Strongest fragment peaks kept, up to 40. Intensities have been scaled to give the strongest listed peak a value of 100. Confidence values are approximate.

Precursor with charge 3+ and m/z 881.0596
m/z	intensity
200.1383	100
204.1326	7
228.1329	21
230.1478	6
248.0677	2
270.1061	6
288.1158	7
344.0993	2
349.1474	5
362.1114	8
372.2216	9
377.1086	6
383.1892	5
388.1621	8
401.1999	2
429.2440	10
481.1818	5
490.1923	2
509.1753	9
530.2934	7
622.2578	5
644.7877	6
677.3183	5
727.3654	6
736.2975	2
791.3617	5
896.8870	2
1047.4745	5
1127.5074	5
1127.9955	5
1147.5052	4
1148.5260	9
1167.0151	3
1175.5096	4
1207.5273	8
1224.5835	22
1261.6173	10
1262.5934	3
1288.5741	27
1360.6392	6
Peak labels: {"a2": 200.1383, "y2": 204.1326, "b2": 228.1329, "int TK": 230.1478, "int C[+57.0215]S": 248.0677, "int PGD": 270.1061, "int C[+57.0215]SN-H2O": 344.0993, "int SNF": 349.1474, "int C[+57.0215]SN": 362.1114, "y4": 372.2216, "int C[+57.0215]DT": 377.1086, "b3": 388.1621, "y5": 429.2440, "int LC[+57.0215]DT": 490.1923, "int C[+57.0215]SNF": 509.1753, "y6": 530.2934, "y13²⁺": 644.7877, "y7": 677.3183, "y8-CH4SO": 727.3654, "b6": 736.2975, "y8": 791.3617, "y17²⁺": 896.8870, "y21²⁺": 1127.5074, "b21-NH3²⁺": 1175.5096, "y22²⁺": 1207.5273, "y13-CH4SO": 1224.5835, "y13": 1288.5741}
Possible identities:
1. [+57.0215]-GIC[+57.0215]SNFLC[+57.0215]DTKPGDEVNM[+15.9949]TGPAGK - 35%
Neutral mass: 2640.157 Da

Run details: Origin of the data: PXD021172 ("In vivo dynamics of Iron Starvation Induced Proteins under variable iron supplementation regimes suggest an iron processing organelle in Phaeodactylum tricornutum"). Source species: Phaeodactylum tricornutum. Sample conditions: material: cells. The enzyme used for digestion was trypsin. Measured on Q Exactive Plus.